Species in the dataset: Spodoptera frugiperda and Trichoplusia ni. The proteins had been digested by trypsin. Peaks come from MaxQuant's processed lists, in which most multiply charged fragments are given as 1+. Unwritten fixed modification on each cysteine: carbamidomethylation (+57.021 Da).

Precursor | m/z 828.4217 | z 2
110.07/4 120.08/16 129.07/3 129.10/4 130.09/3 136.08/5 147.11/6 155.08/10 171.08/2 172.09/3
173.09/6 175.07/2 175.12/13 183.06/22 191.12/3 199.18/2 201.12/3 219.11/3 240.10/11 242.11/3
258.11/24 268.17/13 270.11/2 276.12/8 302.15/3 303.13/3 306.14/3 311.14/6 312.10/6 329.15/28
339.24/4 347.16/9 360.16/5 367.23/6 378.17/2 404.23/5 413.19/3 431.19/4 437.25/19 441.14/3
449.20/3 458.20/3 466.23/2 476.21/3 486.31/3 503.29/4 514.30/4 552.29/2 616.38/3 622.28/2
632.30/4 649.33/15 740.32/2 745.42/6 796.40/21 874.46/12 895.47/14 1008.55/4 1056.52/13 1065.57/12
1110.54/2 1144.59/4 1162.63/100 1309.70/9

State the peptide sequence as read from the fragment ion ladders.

The precursor, m/z 828.4217 with charge state 2+, has neutral mass 1654.829 Da.

Beginning at water plus a proton (19.018), read the y ions from the C-terminus:
y1 175.12: +156.10 = R
y3 437.25: +262.13 = tentatively V + Y, order unknown
y5 649.33: +212.08 = tentatively D + P, order unknown
y6 796.40: +147.07 = F
y7 895.47: +99.07 = V
y8 1008.55: +113.08 = L/I
y9 1065.57: +57.02 = G
y10 1162.63: +97.06 = P
y11 1309.70: +147.07 = F
Difference between MH+ and the last y ion: 346.14 = an unresolved gap

Take a proton (1.007) as the start and read the b series from the N-terminus:
b2 175.07: +174.06 = maybe S + S
b3 276.12: +101.05 = T
b4 347.16: +71.04 = A

What the steps support is (174.06 Da)TAFPGLVF(212.08 Da)(262.13 Da)R; they leave the rest open. Mass does not tell L from I, so L stands for either.

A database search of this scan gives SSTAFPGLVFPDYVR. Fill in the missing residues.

174.06 Da is SS, whose residues add up to 174.064.
212.08 Da is PD, whose residues add up to 212.080.
262.13 Da is YV, whose residues add up to 262.132.
The whole peptide comes to 1654.836 Da, against 1654.829 measured.

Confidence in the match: secure, 99%
Peak identities:
120.08,imm(F)
136.08,imm(Y)
155.08,internal PG
173.09,internal TA
175.07,b2
175.12,y1
191.12,internal AF-CO
219.11,internal AF
258.11,b3-H2O
268.17,internal PGL
276.12,b3
302.15,internal FPG
329.15,b4-H2O
347.16,b4
360.16,internal FPD
367.23,internal PGLV
378.17,internal DYV
437.25,y3
476.21,b5-H2O
514.30,internal PGLVF
632.30,y5-NH3
649.33,y5
796.40,y6
895.47,y7
1008.55,y8
1065.57,y9
1162.63,y10
1309.70,y11